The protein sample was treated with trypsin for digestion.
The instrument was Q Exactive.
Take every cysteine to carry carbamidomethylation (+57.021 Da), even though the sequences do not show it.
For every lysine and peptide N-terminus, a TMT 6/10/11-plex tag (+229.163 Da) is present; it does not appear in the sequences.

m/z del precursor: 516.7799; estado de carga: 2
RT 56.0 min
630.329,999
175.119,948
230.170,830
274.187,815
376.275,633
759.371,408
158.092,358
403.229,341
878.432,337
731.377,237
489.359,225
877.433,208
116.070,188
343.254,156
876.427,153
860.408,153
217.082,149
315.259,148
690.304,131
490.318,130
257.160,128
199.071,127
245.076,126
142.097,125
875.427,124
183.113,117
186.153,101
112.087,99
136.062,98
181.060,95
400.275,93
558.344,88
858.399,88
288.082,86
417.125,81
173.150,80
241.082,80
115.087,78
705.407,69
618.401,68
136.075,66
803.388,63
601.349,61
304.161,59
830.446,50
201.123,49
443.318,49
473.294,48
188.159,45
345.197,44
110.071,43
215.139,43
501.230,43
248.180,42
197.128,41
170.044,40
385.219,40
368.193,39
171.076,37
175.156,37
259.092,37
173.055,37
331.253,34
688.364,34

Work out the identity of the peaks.
175.119,y1
274.187,y2
403.229,y3
690.304,y6
343.254,b1
400.275,b2
630.329,b4
759.371,b5
158.092,y1-NH3
257.160,y2-NH3
385.219,y3-H2O
501.230,y4-NH3
315.259,a1
731.377,a5
173.055,internal GD
217.082,internal DE-CO
245.076,internal DE
288.082,internal GDD
417.125,internal GDDE
112.087,imm R-NH3
230.170,tag ion

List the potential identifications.
* LGDDEVR 98%

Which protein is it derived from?
Caprin-1 (CAPRIN1, Q14444), residues 159 to 165.

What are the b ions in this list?
b1, b2, b4 and b5.